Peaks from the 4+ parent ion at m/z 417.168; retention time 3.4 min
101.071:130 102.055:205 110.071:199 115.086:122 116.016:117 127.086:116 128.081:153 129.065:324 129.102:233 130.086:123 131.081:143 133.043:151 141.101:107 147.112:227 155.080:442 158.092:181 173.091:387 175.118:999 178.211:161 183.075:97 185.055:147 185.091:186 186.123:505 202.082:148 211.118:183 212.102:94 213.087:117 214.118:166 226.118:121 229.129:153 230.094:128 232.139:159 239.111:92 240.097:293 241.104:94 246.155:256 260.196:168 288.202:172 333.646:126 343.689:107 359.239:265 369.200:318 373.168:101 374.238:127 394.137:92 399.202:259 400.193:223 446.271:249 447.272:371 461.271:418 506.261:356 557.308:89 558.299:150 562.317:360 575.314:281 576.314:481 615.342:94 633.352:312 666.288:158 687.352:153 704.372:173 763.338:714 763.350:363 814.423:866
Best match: NVDDC[+57.0215]SPDPC[+57.0215]HHGR - high, 99%
PTMs: carbamidomethylation on C5 and carbamidomethylation on C10
Monoisotopic mass: 1664.6420 Da
Explained intensity: 27%
Cleavages seen: 7 of 13
Neutral mass: 1664.643 Da
Order not shown by the fragments: N1-V2, D3-D8
Peak annotations:
110.071  imm. H
133.043  imm. C(cam)
158.092  y1-NH3
175.118  y1
186.123  a2
214.118  b2
232.139  y2
333.646  y5^2
369.200  y3
506.261  y4
666.288  y5
763.338  y6

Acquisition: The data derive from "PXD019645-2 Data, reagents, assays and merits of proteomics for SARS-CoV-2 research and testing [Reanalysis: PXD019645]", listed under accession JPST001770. The peptides result from digestion with trypsin. The instrument was Orbitrap Fusion Lumos.